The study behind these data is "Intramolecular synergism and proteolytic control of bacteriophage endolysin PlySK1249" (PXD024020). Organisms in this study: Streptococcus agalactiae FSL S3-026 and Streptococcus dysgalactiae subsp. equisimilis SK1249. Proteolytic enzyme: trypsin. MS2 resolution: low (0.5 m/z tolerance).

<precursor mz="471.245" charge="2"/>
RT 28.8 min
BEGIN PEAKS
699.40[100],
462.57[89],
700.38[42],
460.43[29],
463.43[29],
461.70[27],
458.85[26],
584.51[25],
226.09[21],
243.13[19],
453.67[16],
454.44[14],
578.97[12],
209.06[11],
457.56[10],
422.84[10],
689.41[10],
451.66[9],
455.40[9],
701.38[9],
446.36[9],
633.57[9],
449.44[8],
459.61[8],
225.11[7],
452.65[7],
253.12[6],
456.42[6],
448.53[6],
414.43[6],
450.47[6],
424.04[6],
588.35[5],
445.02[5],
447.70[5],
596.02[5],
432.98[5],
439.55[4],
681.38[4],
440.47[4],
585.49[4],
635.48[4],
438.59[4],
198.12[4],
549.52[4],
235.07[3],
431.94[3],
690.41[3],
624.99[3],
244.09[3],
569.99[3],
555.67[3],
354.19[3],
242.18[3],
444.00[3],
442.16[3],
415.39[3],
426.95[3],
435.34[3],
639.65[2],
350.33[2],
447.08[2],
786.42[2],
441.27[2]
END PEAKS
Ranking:
1. NKPTFTPH, 99%
PTMs: none | Calculated mass: 940.4767 Da | Share of listed intensity explained: 44% | Cleavages seen: 4 of 7 | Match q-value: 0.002 | Protein's organism: Streptococcus agalactiae | Precursor neutral mass: 940.475 Da | Specificity: one end was not made by the enzyme | Stretches of unproven order: N1-K2, P3-F5
Assignments: b2-H2O (225.11), b2-NH3 (226.09), b2 (243.13), y2 (253.12), y3 (354.19), precursor-H2O²⁺ (462.57), b5 (588.35), y6-H2O (681.38), b6 (689.41), b6 13C (690.41), y6 (699.40), y6 13C (700.38), b7 (786.42)